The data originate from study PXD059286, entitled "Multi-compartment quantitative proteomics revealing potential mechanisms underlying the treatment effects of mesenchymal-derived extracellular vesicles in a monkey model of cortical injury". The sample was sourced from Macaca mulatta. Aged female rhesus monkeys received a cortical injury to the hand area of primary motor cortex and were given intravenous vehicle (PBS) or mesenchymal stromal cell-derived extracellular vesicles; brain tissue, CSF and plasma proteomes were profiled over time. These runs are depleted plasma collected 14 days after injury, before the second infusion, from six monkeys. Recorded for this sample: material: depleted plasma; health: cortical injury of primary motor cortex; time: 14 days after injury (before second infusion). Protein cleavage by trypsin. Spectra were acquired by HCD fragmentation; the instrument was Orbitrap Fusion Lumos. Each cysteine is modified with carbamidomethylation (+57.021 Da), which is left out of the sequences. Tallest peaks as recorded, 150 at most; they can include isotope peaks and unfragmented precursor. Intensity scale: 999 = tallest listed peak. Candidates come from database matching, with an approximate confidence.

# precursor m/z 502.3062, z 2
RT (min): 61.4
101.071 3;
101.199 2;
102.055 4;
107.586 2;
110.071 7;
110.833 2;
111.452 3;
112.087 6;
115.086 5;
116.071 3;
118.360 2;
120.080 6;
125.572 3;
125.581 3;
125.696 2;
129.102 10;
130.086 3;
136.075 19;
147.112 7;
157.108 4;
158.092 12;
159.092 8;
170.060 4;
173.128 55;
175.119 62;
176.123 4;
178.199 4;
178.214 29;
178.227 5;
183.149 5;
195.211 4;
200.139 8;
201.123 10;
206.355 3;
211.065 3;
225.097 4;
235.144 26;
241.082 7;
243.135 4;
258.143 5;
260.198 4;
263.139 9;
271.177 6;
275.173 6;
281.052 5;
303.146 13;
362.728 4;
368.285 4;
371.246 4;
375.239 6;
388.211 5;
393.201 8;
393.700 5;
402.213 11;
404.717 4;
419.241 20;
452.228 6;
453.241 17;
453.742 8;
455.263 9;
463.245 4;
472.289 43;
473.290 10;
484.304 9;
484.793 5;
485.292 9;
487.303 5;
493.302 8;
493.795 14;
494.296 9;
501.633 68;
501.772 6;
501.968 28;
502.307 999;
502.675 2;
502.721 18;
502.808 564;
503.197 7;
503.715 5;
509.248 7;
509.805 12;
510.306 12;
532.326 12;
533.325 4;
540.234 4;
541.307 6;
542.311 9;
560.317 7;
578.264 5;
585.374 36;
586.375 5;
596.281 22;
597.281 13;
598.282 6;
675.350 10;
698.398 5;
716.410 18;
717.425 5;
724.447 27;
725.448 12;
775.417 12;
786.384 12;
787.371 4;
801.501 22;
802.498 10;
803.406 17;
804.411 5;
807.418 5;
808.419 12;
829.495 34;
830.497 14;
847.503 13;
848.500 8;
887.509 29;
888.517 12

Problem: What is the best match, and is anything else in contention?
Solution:
1. VYRLPSLR, probability 99%

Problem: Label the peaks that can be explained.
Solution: 175.12 = y1, 375.24 = y3, 472.29 = y4, 585.37 = y5, 263.14 = b2, 419.24 = b3, 532.33 = b4, 716.41 = b6, 829.50 = b7, 157.11 = y1-H2O, 158.09 = y1-NH3, 271.18 = y2-NH3, 455.26 = y4-NH3, 724.45 = y6-NH3, 362.73 = y6-NH3++, 887.51 = y7-NH3, 402.21 = b3-NH3, 698.40 = b6-H2O, 235.14 = a2, 801.50 = a7, 493.30 = precursor-H2O++, 493.80 = precursor-NH3++, 502.31 = precursor++, 173.13 = internal SL-CO, 201.12 = internal SL, 112.09 = R-NH3 immonium, 136.08 = Y immonium, 176.12 = y1 13C, 473.29 = y4 13C, 494.30 = precursor-NH3++ 13C, 502.81 = precursor++ 13C, 533.33 = b4 13C, 586.38 = y5 13C, 725.45 = y6-NH3 13C, 802.50 = a7 13C, 830.50 = b7 13C, 888.52 = y7-NH3 13C

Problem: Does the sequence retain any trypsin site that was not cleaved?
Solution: Number missed: 1, directly after R3.

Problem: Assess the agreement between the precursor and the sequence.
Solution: A theoretical m/z of 502.3060 puts the error at +0.4 ppm.

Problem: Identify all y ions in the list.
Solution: y1, y3, y4 and y5.